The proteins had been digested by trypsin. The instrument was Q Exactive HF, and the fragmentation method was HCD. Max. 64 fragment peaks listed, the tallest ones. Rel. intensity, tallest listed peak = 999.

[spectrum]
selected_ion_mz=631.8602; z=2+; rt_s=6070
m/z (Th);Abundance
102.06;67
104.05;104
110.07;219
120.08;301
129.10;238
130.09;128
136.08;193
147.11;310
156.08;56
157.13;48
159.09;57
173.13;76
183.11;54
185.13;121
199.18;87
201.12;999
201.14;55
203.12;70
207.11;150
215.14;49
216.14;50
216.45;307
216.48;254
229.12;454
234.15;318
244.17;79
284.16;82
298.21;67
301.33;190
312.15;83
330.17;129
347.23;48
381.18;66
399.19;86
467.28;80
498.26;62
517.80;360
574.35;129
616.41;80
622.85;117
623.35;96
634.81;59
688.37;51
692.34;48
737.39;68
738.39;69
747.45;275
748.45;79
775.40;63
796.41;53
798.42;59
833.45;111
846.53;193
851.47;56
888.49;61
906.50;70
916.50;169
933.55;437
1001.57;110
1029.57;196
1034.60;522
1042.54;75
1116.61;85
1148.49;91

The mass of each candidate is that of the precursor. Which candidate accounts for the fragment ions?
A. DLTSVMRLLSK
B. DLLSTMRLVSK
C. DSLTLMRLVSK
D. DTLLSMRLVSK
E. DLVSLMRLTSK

Answer: A

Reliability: 99%
Fragment assignments: 104.05 is imm. M, 129.10 is y1-H2O+, 130.09 is y1-NH3+, 147.11 is y1+, 201.12 is a2+, 215.14 is int LT, 216.14 is y2-H2O+, 229.12 is b2+, 234.15 is y2+, 312.15 is b3-H2O+, 330.17 is b3+, 347.23 is y3+, 399.19 is b4-H2O+, 467.28 is y8++, 498.26 is b5-H2O+, 517.80 is y9++, 574.35 is y10++, 616.41 is y5+, 622.85 is parent-H2O++, 623.35 is parent-NH3++, 747.45 is y6+, 846.53 is y7+, 888.49 is a8+, 916.50 is b8+, 933.55 is y8+, 1029.57 is b9+, 1034.60 is y9+, 1116.61 is b10+